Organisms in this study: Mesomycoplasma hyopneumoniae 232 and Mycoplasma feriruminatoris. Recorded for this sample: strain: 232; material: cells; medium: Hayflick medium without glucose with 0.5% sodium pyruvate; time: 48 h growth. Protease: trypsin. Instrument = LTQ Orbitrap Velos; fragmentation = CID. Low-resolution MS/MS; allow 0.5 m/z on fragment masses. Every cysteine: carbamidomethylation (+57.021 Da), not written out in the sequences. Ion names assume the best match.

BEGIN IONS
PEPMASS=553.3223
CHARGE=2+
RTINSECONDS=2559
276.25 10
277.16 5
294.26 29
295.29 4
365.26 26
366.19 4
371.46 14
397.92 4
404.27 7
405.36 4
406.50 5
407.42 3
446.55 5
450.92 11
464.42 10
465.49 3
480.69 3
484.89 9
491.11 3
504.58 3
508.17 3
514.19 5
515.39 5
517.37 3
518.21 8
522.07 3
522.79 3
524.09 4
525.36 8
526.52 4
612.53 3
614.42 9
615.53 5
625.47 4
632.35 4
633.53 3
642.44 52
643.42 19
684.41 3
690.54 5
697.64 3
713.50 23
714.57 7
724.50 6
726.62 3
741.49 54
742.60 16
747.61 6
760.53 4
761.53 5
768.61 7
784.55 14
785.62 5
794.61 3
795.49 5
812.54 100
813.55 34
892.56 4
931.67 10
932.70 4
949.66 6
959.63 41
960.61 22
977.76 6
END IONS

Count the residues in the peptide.
It contains 10 residues.

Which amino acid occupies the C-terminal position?
It is lysine (K).

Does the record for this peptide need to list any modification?
No reportable modification.

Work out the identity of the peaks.
y2 294.26, y3 365.26, y4 464.42, y7 747.61, y9 949.66, b6 642.44, b7 741.49, b7(2+) 371.46, b8 812.54, b9 959.63, y2-18 276.25, y6-18 632.35, b5-18 525.36, b6-17 625.47, b7-17 724.50, b8-18 794.61, b8-17 795.49, a5 515.39, a6 614.42, a7 713.50, a8 784.55, y9-18 or a9 931.67, y3 13C 366.19, y4 13C 465.49, b6 13C 643.42, b7 13C 742.60, b8 13C 813.55, b9 13C 960.61

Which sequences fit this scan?
RTTPSVVAFK
Posterior probability: 99%
Could also be: none found

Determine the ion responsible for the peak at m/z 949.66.
The ion observed at m/z 949.66 is y9. It represents the last 9 residues (TTPSVVAFK), charge 1+.